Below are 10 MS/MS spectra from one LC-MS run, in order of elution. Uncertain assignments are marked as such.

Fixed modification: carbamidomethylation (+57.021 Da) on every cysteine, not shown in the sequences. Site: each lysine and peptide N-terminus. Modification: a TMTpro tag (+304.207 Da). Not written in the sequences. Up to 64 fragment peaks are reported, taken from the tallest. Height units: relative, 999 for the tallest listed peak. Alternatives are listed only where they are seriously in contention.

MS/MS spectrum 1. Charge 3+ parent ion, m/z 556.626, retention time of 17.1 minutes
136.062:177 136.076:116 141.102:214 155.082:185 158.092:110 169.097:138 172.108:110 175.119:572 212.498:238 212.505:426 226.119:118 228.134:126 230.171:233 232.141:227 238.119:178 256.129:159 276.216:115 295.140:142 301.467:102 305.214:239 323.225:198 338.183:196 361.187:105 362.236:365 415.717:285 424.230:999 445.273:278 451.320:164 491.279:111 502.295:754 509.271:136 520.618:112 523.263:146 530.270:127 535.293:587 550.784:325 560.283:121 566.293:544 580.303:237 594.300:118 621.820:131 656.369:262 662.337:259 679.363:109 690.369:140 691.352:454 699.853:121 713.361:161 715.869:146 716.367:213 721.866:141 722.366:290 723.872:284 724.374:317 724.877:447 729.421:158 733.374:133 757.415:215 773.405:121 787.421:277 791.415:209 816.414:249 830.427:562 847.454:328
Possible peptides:
#1 GM[Oxidation]GPGTPAGYGR[Methyl]GR - 85%
Modified residues: oxidation on M2 and methylation on R12; Formula: C64[13C]7H115N21[15N]2O21S
Fragment annotation: 424.230 is y8^2+; 502.295 is b3-CH4SO; 535.293 is precursor-CH4SO^3+; 175.119 is y1; 830.427 is y8-NH3; 566.293 is b3; 362.236 is b1; 847.454 is y8; 415.717 is y8-NH3^2+; 445.273 is b2-CH4SO; 656.369 is b5-CH4SO; 662.337 is y6-NH3; 305.214 is intact tag; 580.303 is y12^2+; 232.141 is y2; 757.415 is b6-CH4SO; 238.119 is internal PGT-H2O; 256.129 is internal PGT; 509.271 is b2; 733.374 is y7-NH3; 226.119 is internal PAG; 136.076 is immonium Y; 158.092 is y1-NH3; 679.363 is y6

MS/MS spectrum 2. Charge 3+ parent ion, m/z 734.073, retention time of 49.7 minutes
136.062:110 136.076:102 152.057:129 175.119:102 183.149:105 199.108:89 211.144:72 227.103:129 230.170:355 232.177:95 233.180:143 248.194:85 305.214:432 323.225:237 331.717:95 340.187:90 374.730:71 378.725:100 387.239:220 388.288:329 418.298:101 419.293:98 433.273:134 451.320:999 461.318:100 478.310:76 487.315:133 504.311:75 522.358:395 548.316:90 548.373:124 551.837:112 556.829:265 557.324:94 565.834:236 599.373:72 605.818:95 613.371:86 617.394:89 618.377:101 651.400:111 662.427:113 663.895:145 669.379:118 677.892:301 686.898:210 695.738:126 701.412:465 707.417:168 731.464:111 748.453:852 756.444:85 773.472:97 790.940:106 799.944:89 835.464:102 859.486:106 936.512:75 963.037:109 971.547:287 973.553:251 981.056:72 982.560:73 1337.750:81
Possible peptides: no reliable match

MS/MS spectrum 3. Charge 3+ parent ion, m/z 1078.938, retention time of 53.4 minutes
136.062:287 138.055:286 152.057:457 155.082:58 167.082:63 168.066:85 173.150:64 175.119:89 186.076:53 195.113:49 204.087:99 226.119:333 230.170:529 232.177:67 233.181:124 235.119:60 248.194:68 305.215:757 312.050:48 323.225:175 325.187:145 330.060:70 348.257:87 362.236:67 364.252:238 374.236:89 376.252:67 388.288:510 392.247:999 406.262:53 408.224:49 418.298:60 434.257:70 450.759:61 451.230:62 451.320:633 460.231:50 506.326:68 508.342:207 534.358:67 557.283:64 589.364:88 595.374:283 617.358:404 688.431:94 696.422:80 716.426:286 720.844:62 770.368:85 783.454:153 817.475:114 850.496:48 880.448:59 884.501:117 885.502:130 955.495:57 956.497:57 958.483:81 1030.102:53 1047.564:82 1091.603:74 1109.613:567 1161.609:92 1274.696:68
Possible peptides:
#1 SPQVTTENITTNTKPQTSTSGK with an M+2 precursor - 98%
Modified residues: only the fixed ones; Formula: C119[13C]21H237N31[15N]6O48
Fragment annotation: 392.247 is b1; 305.215 is intact tag; 451.320 is y1; 1109.613 is y8; 617.358 is b3; 226.119 is internal PQ; 716.426 is b4; 595.374 is y3; 364.252 is a1; 508.342 is y2; 783.454 is y5; 325.187 is internal PQV; 885.502 is y6 iso1; 884.501 is y6; 817.475 is b5; 688.431 is a4; 1161.609 is b8; 589.364 is a3; 1047.564 is b7; 696.422 is y4; 1091.603 is y8-H2O; 1274.696 is b9; 534.358 is internal TK

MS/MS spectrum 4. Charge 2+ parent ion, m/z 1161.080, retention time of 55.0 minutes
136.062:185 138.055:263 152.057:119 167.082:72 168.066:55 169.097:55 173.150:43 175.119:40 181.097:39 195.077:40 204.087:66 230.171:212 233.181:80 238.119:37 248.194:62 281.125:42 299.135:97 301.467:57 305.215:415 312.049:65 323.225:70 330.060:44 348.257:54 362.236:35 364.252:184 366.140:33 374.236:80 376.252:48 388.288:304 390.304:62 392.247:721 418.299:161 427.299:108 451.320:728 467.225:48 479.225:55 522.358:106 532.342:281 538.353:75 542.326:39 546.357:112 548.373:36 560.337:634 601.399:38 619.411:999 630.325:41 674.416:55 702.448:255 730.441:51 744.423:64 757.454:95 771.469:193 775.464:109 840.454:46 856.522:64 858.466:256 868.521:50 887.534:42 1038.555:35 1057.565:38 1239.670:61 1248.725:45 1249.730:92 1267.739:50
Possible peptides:
#1 SPAPSNPTLS[Phospho]PST[Phospho]PAK with an M+1 precursor - 70%
#2 SPAPSNPT[Phospho]LSPST[Phospho]PAK with an M+1 precursor - 20%
The fragments leave the site open.
Fragment annotation for the leading candidate: 619.411 is y3; 451.320 is y1; 392.247 is b1; 560.337 is b3; 305.215 is intact tag; 532.342 is a3; 858.466 is b6; 702.448 is y4-H3PO4; 364.252 is a1; 522.358 is y2; 299.135 is internal PSN; 744.423 is b5; 169.097 is internal PA; 467.225 is internal PAPSN; 840.454 is b6-H2O; 281.125 is internal PSN-H2O; 542.326 is b3-H2O; 601.399 is y3-H2O; 1038.555 is b8-H2O

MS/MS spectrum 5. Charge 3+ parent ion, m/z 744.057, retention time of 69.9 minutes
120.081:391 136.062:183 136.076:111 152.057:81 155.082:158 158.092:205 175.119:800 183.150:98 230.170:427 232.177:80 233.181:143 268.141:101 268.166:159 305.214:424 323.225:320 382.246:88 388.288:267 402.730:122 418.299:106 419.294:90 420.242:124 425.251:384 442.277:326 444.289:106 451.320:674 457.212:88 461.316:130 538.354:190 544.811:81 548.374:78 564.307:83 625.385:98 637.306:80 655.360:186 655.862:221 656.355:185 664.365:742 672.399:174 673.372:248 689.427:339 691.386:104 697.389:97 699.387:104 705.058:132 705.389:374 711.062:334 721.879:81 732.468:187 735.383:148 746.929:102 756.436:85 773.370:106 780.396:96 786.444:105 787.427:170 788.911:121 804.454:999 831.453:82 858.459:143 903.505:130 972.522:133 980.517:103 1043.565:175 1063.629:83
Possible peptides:
#1 RLDDQRAS[Phospho]FSNLPGLR with an M+1 precursor - 98%
Modified residues: phosphorylation on S8; Formula: C86[13C]7H155N28[15N]2O31P
Fragment annotation: 804.454 is b4; 175.119 is y1; 664.365 is y12-H3PO4^2+; 305.214 is intact tag; 120.081 is immonium F; 425.251 is y4-NH3; 689.427 is b3; 711.062 is precursor-H3PO4^3+; 442.277 is y4; 158.092 is y1-NH3; 1043.565 is y10-H3PO4; 672.399 is b3-NH3; 787.427 is b4-NH3; 268.166 is internal LPG; 155.082 is internal PG; 972.522 is y9-H3PO4; 461.316 is b1; 903.505 is y8; 402.730 is b4^2+; 788.911 is b11-H3PO4^2+; 786.444 is b4-H2O; 756.436 is y7; 721.879 is y13-H3PO4^2+; 544.811 is b6^2+

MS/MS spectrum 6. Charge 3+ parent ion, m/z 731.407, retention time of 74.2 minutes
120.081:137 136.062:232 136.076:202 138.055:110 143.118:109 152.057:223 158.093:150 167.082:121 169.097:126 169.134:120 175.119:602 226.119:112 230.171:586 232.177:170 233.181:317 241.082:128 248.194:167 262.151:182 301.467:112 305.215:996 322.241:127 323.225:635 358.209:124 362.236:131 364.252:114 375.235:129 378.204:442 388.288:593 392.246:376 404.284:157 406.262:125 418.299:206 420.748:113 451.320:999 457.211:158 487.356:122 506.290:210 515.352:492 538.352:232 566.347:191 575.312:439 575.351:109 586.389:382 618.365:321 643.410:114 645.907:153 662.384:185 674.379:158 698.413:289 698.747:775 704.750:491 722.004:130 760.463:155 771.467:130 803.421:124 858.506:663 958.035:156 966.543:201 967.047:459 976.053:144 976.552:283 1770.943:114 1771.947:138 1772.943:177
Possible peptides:
#1 SNS[Phospho]VEKPVSSLLSR with an M+1 precursor - 95%
Modified residues: phosphorylation on S3; Formula: C79[13C]14H162N21[15N]4O32P
Fragment annotation: 305.215 is intact tag; 698.747 is precursor-H3PO4^3+ iso1; 858.506 is y8; 175.119 is y1; 575.312 is b3-H3PO4; 392.246 is b1; 618.365 is b6-H3PO4^2+; 698.413 is precursor-H3PO4^3+; 506.290 is b2; 662.384 is y6; 262.151 is y2; 674.379 is b4-H3PO4; 645.907 is y9^2+; 158.093 is y1-NH3; 375.235 is y3; 803.421 is b5-H3PO4; 358.209 is y3-NH3; 364.252 is a1; 420.748 is y8-H2O^2+; 575.351 is y5

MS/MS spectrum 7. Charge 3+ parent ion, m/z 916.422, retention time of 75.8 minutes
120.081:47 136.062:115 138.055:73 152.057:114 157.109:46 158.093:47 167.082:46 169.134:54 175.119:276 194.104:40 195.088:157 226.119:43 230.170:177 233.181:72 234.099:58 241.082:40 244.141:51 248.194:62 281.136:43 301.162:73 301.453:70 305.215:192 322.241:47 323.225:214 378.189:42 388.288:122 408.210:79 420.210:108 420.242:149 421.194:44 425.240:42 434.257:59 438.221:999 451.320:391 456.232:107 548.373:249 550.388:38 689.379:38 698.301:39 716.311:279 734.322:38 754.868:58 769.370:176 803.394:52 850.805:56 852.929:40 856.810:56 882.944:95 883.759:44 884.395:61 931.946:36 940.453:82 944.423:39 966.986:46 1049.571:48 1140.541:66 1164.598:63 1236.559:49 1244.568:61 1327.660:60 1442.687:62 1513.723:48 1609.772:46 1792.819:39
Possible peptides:
#1 DSFDDRGPSLNPVLDYDHGS[Phospho]R with an M+1 precursor - 95%
Modified residues: phosphorylation on S20; Formula: C108[13C]7H174N31[15N]2O43P
Fragment annotation: 438.221 is y4-H3PO4; 716.311 is y6-H3PO4; 175.119 is y1; 305.215 is intact tag; 769.370 is b4; 195.088 is internal HG; 420.242 is b1; 882.944 is y16-H3PO4^2+; 940.453 is y17-H3PO4^2+; 301.162 is y3-H3PO4; 1140.541 is y10-H3PO4; 884.395 is b5; 754.868 is b11^2+; 803.394 is b12^2+; 244.141 is y2-H3PO4; 120.081 is immonium F; 158.093 is y1-NH3; 157.109 is y1-H2O; 966.986 is b15^2+; 425.240 is internal PVLD; 852.929 is b13^2+; 944.423 is y8-H3PO4

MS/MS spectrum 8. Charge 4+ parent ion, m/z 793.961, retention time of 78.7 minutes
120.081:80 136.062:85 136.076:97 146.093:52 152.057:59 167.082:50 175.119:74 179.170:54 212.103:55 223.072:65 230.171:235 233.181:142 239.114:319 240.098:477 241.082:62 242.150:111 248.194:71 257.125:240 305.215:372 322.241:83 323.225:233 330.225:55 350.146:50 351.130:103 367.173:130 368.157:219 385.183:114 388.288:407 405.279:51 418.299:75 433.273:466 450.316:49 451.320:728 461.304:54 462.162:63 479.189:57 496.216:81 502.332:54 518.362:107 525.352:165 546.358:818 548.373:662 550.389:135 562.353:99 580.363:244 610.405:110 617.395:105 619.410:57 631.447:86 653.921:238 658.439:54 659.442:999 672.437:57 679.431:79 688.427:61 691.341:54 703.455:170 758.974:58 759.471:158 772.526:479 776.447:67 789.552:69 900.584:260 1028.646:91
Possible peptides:
#1 QLLLLLCSEEN[Deamidated]MQKALEVK - 60%
#2 QLLLLLCSEENMQ[Deamidated]KALEVK - 15%
#3 QLLLLLCSEENMQKALEVK with an M+1 precursor - 5%
Deamidation and a 13C precursor both add about 1 Da.
Fragment annotation for the leading candidate: 659.442 is b3; 546.358 is b2; 451.320 is y1; 772.526 is b4; 433.273 is b1; 305.215 is intact tag; 703.455 is y7-H2O^2+; 550.389 is y2; 518.362 is a2; 631.447 is a3; 679.431 is y3; 405.279 is a1

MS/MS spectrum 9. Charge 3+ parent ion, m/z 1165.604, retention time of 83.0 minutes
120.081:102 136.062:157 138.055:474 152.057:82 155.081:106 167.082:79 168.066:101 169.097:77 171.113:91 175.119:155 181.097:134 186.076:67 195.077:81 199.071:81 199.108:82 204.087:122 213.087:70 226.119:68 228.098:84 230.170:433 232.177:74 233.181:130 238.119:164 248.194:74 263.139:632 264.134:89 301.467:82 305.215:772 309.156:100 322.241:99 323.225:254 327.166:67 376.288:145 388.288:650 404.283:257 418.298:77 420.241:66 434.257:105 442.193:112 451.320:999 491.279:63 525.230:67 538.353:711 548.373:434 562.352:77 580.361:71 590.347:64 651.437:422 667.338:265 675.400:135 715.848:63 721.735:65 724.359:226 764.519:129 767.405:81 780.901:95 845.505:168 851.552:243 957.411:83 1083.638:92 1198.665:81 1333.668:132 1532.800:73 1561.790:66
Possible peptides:
#1 EELIQNMDRVDREIT[Phospho]MVEQQISK with an M+2 precursor - 50%
Fragment annotation: 451.320 is y1; 305.215 is intact tag; 538.353 is y2; 651.437 is y3; 724.359 is y9^2+; 434.257 is b1; 780.901 is y10^2+; 1532.800 is b10; 715.848 is y9-NH3^2+

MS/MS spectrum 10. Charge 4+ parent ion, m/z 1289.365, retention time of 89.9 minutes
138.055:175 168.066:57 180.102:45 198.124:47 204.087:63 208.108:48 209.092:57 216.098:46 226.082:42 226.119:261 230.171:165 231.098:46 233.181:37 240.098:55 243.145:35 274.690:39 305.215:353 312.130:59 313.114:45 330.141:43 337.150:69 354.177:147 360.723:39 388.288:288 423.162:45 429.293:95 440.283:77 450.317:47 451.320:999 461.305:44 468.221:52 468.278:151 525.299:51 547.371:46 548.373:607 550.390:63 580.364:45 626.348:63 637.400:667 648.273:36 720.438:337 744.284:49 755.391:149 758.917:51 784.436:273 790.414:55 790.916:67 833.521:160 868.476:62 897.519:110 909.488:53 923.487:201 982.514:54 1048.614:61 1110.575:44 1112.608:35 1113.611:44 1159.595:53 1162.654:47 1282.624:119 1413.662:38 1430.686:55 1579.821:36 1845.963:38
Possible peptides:
#1 YGTELNQGDMKPPSYDS[Phospho]DEGNETEVQPQQNSQLM[Oxidation]WK with an M+2 precursor - 30%
#2 YGTELNQGDMKPPS[Phospho]YDSDEGNETEVQPQQNSQLM[Oxidation]WK with an M+2 precursor - 30%
#3 YGTELNQGDMKPPSYDSDEGNET[Phospho]EVQPQQNSQLM[Oxidation]WK with an M+2 precursor - 20%
#4 YGTELNQGDMKPPSY[Phospho]DSDEGNETEVQPQQNSQLM[Oxidation]WK with an M+2 precursor - 5%
The fragments leave the site open.
Fragment annotation for the leading candidate: 451.320 is y1; 637.400 is y2; 305.215 is intact tag; 720.438 is y3-CH4SO; 784.436 is y3; 226.119 is internal QP; 923.487 is b11^2+; 833.521 is y4-CH4SO; 468.278 is b1; 755.391 is b4; 354.177 is internal QPQ; 1282.624 is b9; 897.519 is y4; 440.283 is a1; 790.916 is y10^2+ iso1; 626.348 is b3; 868.476 is b5; 1048.614 is y6-CH4SO; 312.130 is internal QNS-H2O; 790.414 is y10^2+; 982.514 is b6; 468.221 is internal PQQN; 525.299 is b2; 1162.654 is y7-CH4SO; 198.124 is internal QP-CO; 216.098 is internal SQ; 231.098 is internal TE; 1110.575 is b7; 1113.611 is y6 iso1; 330.141 is internal QNS; 1845.963 is b11; 1413.662 is b10; 1579.821 is y10; 1112.608 is y6

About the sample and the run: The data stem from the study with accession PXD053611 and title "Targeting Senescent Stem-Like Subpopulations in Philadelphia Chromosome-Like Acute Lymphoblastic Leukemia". The sample derives from Mus musculus. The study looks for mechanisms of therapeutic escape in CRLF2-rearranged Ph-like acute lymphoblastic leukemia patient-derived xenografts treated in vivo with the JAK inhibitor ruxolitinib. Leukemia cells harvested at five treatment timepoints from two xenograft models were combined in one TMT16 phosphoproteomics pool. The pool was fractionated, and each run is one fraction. Cells were lysed, digested, desalted and labelled with TMT16, then pooled. The pool was separated by high-pH HPLC into 40 fractions concatenated to 20. Phosphopeptides were enriched with TiO2 and analysed on a Q Exactive HF. The sample: run type: fraction series; material: leukemia cells from xenograft; health: CRLF2-rearranged Ph-like B-cell acute lymphoblastic leukemia; treatment: ruxolitinib in vivo; extract: TiO2 phosphopeptide enrichment; mixed channels: ruxolitinib 0, 3, 7, 28, 56 days in two xenograft models; fraction: 11. The digest was prepared with trypsin. Instrument: Q Exactive HF; fragmentation: HCD.